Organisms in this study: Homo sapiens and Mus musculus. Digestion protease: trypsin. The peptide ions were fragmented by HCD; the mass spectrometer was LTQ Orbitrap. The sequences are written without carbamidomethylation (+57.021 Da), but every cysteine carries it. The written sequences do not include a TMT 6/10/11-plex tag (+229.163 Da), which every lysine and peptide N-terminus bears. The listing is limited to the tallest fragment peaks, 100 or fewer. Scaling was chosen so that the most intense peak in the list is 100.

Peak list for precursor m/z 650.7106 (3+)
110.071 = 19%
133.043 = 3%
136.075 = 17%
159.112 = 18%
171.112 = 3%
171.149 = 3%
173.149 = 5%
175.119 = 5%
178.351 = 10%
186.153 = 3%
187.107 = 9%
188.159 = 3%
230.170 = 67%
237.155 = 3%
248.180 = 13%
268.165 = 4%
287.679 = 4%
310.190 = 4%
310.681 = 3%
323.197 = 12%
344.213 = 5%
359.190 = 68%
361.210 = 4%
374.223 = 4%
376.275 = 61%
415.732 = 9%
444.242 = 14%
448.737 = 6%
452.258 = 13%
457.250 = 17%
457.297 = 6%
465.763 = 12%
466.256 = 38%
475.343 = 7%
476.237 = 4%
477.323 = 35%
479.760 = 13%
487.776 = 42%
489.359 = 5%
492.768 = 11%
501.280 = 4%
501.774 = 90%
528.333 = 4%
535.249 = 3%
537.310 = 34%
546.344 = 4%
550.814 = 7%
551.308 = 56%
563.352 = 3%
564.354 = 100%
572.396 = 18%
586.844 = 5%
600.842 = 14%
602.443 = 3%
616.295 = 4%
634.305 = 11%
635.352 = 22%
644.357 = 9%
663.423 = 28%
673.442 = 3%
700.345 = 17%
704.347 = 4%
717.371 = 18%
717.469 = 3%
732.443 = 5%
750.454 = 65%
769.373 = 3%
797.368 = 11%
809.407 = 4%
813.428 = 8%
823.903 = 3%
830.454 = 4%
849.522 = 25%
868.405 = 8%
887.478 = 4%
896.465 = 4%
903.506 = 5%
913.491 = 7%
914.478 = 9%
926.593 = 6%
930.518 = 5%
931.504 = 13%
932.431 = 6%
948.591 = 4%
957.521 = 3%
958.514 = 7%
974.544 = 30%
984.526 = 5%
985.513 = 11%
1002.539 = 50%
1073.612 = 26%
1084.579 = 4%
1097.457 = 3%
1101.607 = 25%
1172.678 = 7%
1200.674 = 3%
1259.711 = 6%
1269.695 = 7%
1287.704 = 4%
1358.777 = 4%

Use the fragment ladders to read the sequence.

Precursor m/z 650.7106, charge 3+, neutral mass 1949.110 Da.

For the y series, read from the C-terminus and start from water plus a proton (19.018):
y1 376.275: +357.257 = K(+229.16)
y2 477.323: +101.048 = T
y3 564.354: +87.031 = S
y4 663.423: +99.069 = V
y5 750.454: +87.031 = S
y6 849.522: +99.068 = V
y7 948.591: +99.069 = V
The gap from the last y ion to the whole peptide (MH+) is 1001.53, which corresponds to an unassigned stretch

In the b series, reading runs from the N-terminus and begins at a proton (1.007):
b(n) 717.371: +716.364 = an unassigned stretch
b(n) 830.454: +113.083 = L/I
b(n) 931.504: +101.050 = T
b(n) 1002.539: +71.035 = A
b(n) 1101.607: +99.068 = V
b(n) 1200.674: +99.067 = V
b(n) 1287.704: +87.030 = S

Partial sequence: [716.364]LTAVVSVSTK. Leu and Ile weigh the same, so both are written L.

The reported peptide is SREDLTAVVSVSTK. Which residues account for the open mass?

(+229.16)-SRED accounts for the 716.364 gap (calc. 716.366).
The whole peptide comes to 1949.120 Da, against 1949.110 measured.

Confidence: 99%
Fragment assignments: int. VS-CO at 159.11 | int. AV at 171.11 | int. VS at 187.11 | cleaved tag at 230.17 | b2++ at 237.16 | b4++ at 359.19 | y1 at 376.28 | b5++ at 415.73 | b6-H2O++ at 457.25 | b6++ at 466.26 | y2 at 477.32 | b7-H2O++ at 492.77 | b7++ at 501.77 | y3-H2O at 546.34 | b8++ at 551.31 | y3 at 564.35 | b9++ at 600.84 | b10-H2O++ at 635.35 | b10++ at 644.36 | y4 at 663.42 | b4-NH3 at 700.35 | b4 at 717.37 | y5-H2O at 732.44 | y5 at 750.45 | b5-NH3 at 813.43 | b5 at 830.45 | y6 at 849.52 | a6 at 903.51 | b6-H2O at 913.49 | b6-NH3 at 914.48 | b6 at 931.50 | y7 at 948.59 | a7 at 974.54 | b7-H2O at 984.53 | b7-NH3 at 985.51 | b7 at 1002.54 | a8 at 1073.61 | b8-NH3 at 1084.58 | b8 at 1101.61 | a9 at 1172.68 | b9 at 1200.67 | a10 at 1259.71 | b10-H2O at 1269.70 | b10 at 1287.70